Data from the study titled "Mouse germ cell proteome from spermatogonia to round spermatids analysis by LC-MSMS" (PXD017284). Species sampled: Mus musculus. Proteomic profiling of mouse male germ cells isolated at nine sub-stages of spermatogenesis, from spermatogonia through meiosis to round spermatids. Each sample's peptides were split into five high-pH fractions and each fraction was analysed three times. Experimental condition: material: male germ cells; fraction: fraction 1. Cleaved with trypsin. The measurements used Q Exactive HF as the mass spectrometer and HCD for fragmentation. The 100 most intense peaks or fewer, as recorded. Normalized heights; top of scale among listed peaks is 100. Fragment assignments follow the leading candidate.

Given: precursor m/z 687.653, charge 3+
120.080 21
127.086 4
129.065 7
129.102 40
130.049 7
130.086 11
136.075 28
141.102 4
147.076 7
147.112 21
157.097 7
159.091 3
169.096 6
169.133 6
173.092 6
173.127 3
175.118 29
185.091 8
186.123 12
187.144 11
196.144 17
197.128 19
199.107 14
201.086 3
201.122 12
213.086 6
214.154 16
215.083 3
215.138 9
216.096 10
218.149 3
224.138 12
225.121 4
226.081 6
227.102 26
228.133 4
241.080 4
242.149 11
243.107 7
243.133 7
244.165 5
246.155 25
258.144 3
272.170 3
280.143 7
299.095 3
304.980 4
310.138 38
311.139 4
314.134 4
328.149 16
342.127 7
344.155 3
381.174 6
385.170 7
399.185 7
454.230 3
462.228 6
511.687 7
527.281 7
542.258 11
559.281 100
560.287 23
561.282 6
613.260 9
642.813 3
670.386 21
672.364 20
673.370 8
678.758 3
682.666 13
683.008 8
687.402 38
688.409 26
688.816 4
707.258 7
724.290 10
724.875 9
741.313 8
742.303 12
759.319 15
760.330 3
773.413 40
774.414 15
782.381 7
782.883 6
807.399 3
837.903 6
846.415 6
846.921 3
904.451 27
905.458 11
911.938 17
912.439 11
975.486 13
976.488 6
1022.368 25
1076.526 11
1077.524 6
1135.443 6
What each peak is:
175.12: y1 +R
246.16: y2 +A
462.23: y4 +SE
559.28: y5 +P
280.14: y5++
672.36: y6 +L
773.41: y7 +T
904.45: y8 +M
975.49: y9 +A
1076.53: y10 +T
216.10: b2 +TN
344.16: b3 +Q
759.32: b7
542.26: y5-NH3
642.81: y12-H2O++
741.31: b7-H2O
742.30: b7-NH3
310.14: internal-PET-H2O
314.13: internal-PSE
328.15: internal-PET
385.17: internal-PSEA
399.19: internal-DSVP
311.14: internal-PET-H2O isotope
560.29: y5 isotope
673.37: y6 isotope
774.41: y7 isotope
905.46: y8 isotope
976.49: y9 isotope
1077.52: y10 isotope
Peptide matches:
1. TNQNDSVPETAMTLPSEAR: very strong
PTMs: none
Chemical formula: C83H137N25O34S
Theoretical neutral mass: 2059.9480 Da
Explained intensity: 41%
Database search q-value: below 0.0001
Protein match: Leucine-rich repeat-containing protein 40 (Lrrc40, Q9CRC8)
Location: 374-392
Protein's organism: Mus musculus
Order taken from the database: T1-N2, N4-V7, P8-E9, S16-E17